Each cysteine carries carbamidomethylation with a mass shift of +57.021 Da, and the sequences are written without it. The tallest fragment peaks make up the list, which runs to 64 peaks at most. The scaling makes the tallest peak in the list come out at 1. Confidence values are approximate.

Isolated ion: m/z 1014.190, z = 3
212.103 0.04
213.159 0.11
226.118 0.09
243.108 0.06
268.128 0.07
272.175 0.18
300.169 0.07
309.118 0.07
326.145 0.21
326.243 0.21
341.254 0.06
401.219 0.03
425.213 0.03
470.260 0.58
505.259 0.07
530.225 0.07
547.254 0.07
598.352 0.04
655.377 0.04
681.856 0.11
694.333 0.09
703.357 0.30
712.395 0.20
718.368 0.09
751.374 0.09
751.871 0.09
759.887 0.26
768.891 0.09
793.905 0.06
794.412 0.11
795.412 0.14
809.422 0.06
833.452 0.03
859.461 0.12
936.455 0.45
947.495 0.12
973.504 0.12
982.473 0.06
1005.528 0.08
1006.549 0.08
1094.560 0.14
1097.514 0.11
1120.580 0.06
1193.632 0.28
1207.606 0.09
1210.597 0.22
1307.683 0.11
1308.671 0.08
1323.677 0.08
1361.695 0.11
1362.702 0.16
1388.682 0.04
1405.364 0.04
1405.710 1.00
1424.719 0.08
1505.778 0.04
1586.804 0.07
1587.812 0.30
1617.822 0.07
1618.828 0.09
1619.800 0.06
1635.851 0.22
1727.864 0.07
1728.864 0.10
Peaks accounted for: 470.260 -> y5; 598.352 -> y6; 655.377 -> y7; 712.395 -> y8; 859.461 -> y9; 973.504 -> y10; 1120.580 -> y11; 1207.606 -> y12; 1308.671 -> y13; 1405.710 -> y14; 703.357 -> y14++; 341.254 -> b3; 833.452 -> b8; 947.495 -> b9; 1094.560 -> b10; 1193.632 -> b11; 1307.683 -> b12; 718.368 -> b13++; 768.891 -> b14++; 1635.851 -> b15; 1388.682 -> y14-NH3; 1587.812 -> y16-H2O; 794.412 -> y16-H2O++; 759.887 -> b14-H2O++; 1617.822 -> b15-H2O; 1618.828 -> b15-NH3; 809.422 -> b15-H2O++; 213.159 -> int(IV); 243.108 -> int(NQ); 547.254 -> int(PTSFN)
Proposed sequence: KIVQSGGYNFVNQTVPTSFNFGGKPPSLG
Confidence in the match: very strong, 99%
Could also be: none
Modified residues: none
Molecular formula: C139H210N36O41
Intensity explained: 58%
Bonds covered: 18 of 28
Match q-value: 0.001
From protein: Importin N-terminal domain-containing protein (NEZAVI_LOCUS779, A0A9P0E1T0)
Location: 1027-1055
Organism: Nezara viridula
Measured neutral mass: 3039.548 Da
Peptide ends: one end was not made by the enzyme

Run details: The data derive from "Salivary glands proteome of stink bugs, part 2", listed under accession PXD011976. The analysed material came from Nezara viridula. Conditions of this sample: material: salivary glands; sex and stage: mature female; extract: soluble protein extract, trypsin digest. The digest was prepared with trypsin. Tandem mass spectra were obtained on Q Exactive Plus.